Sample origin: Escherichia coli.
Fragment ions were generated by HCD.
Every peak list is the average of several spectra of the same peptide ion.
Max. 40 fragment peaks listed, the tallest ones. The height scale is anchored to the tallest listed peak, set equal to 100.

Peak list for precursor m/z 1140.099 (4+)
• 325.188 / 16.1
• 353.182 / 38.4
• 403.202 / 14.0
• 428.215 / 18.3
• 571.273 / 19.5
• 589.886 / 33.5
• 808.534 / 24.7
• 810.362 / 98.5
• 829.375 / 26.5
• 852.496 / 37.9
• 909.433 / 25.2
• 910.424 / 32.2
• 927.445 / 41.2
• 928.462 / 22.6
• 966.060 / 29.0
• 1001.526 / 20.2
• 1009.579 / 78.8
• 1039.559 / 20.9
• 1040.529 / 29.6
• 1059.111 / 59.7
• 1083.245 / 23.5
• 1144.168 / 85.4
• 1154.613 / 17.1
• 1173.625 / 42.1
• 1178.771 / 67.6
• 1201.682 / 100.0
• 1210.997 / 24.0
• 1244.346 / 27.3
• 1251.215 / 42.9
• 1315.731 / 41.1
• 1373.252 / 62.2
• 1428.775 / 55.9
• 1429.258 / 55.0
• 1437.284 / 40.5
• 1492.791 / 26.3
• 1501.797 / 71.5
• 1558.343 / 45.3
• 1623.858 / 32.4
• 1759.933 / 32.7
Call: EQLEDNVVLGTLMLEQDEVDGLVSGAVHTTAN(deam)TIRPPLQLIK
Confidence: 0.90
Chemical formula: C198H330N52O68S
Calculated monoisotopic mass: 4556.3684 Da
Share of listed intensity explained: 86%
Backbone bonds with an ion: 17 of 41
Residues the ladder does not order: E1-V8, G10-L12, G21-L22, G25-V27, H28-N32, T33-R35, P36-K42
Ion assignments: 1201.682 = y23 2+, 810.362 = b7-H2O, 1144.168 = y22 2+, 1009.579 = y19 2+, 1501.797 = y28 2+, 1178.771 = y10, 1373.252 = y26 2+, 1059.111 = y20 2+, 1428.775 = y27-NH3 2+, 1429.258 = y27-NH3 2+ 13C, 1558.343 = y29 2+, 1251.215 = y24 2+, 927.445 = b8, 1315.731 = y25 2+, 1437.284 = y27 2+, 353.182 = b3-H2O, 852.496 = y15 2+, 589.886 = y10 2+, 1623.858 = y30 2+, 910.424 = b8-NH3, 1040.529 = b9, 966.060 = y18 2+, 1492.791 = y28-H2O 2+, 909.433 = b8-H2O, 808.534 = y7, 1210.997 = y34 3+, 928.462 = b8 13C, 1001.526 = y28 3+, 428.215 = internal DNVV, 403.202 = internal GTLM